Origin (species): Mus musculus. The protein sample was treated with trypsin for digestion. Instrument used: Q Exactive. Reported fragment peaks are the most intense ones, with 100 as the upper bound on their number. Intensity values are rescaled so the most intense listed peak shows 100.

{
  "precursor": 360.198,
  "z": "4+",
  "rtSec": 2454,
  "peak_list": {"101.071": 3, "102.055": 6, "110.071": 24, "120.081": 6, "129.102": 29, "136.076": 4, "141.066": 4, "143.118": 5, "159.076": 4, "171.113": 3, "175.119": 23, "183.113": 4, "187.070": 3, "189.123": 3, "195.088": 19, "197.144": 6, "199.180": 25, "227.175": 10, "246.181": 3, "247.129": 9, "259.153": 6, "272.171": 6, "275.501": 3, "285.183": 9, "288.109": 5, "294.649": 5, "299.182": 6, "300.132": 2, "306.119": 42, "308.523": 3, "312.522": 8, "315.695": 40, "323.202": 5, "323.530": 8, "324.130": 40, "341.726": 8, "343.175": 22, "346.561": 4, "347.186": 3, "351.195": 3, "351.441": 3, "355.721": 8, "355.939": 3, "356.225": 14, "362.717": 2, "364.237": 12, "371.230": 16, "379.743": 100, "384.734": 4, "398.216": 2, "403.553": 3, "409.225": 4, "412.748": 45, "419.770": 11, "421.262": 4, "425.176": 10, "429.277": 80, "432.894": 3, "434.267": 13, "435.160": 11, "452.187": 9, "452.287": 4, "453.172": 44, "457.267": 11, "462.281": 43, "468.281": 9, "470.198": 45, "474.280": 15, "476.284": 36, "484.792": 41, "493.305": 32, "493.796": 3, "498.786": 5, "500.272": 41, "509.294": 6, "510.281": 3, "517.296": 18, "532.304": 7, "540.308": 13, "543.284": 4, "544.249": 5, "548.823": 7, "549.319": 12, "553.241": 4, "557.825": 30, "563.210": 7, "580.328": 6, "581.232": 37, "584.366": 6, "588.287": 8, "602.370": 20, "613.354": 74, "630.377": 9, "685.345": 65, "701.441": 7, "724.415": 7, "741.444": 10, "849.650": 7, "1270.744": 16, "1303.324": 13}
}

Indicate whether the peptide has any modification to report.
No modification to report.

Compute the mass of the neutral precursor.
The calculation (m/z − 1.00728) × 4 returns 1436.763 Da.

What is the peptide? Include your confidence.
HGEEQVKIWRR
Match confidence: 0.99

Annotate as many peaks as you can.
y1 (175.119) | y3 (517.296) | y3++ (259.153) | y4 (630.377) | y4++ (315.695) | y5++ (379.743) | y6++ (429.277) | y7++ (493.305) | y8++ (557.825) | b2 (195.088) | b3 (324.130) | b4 (453.172) | b5 (581.232) | y3-NH3 (500.272) | y4-NH3 (613.354) | y5-NH3 (741.444) | y5-NH3++ (371.230) | y7-NH3++ (484.792) | y8-H2O++ (548.823) | y8-NH3++ (549.319) | b3-H2O (306.119) | b4-H2O (435.160) | a4 (425.176) | precursor-NH3++++ (355.939) | int. GE-CO (159.076) | int. GE (187.070) | int. KIWR (584.366) | immonium Q (101.071) | immonium E (102.055) | immonium H (110.071)